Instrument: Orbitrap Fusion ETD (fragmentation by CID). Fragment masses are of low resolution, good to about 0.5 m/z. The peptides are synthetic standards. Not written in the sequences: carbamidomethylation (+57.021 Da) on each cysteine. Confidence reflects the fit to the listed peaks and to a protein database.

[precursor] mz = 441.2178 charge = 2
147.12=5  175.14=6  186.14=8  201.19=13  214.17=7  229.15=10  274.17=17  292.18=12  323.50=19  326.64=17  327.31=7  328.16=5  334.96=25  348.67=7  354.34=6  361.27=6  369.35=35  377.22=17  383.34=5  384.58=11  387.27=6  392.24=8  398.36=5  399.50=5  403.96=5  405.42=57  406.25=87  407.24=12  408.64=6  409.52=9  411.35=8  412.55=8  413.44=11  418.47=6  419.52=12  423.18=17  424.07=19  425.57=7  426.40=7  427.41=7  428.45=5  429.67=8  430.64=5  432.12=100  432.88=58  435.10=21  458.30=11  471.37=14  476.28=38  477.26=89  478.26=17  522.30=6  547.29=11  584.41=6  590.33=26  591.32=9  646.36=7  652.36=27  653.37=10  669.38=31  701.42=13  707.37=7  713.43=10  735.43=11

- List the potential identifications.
  - GSFLAACR (high)

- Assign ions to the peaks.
  175.14 y1 | 406.25 y3 | 477.26 y4 | 590.33 y5 | 369.35 y6 2+ | 292.18 b3 | 476.28 b5 | 547.29 b6 | 707.37 b7 | 274.17 b3-H2O | 387.27 b4-H2O | 458.30 b5-H2O | 377.22 a4 | 432.12 p-H2O 2+ | 407.24 y3 M+1 | 478.26 y4 M+1 | 591.32 y5 M+1

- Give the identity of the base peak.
  m/z 432.12, ion p-H2O 2+, the whole peptide after loss of water.

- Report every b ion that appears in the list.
  b3, b5, b6 and b7.

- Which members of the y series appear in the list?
  y1, y3, y4, y5 and y6.